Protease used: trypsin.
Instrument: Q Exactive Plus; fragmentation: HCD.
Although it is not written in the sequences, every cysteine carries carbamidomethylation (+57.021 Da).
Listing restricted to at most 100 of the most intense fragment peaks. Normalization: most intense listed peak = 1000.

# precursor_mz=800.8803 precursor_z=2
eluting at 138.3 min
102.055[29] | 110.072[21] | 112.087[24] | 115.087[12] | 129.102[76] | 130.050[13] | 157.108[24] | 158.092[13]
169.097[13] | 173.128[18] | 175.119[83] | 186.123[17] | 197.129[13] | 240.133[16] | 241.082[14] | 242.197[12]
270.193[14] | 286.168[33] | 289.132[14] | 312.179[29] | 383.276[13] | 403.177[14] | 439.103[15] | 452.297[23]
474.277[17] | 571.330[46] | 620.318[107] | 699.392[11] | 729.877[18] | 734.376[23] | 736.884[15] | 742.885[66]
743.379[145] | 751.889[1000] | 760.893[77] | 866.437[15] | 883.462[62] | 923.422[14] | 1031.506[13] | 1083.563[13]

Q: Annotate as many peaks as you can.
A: y1 +R (175.119); y5 (620.318); y8 +STD (923.422); b2 +RI (270.193); b3 +L (383.276); y1-H2O (157.108); y1-NH3 (158.092); y2-NH3 (289.132); y3-NH3 (403.177); b4-H3PO4 (452.297); b8-H3PO4 (883.462); a2 (242.197); prec-H3PO4++ (751.889); imm(R-NH3) (112.087)

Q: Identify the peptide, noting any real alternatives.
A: RILS(+79.97)QSTDSLNMR - 0.95

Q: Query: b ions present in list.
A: b2 and b3.

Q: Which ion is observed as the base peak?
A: What appears at m/z 751.889 is prec-H3PO4++, namely the whole peptide after loss of phosphoric acid.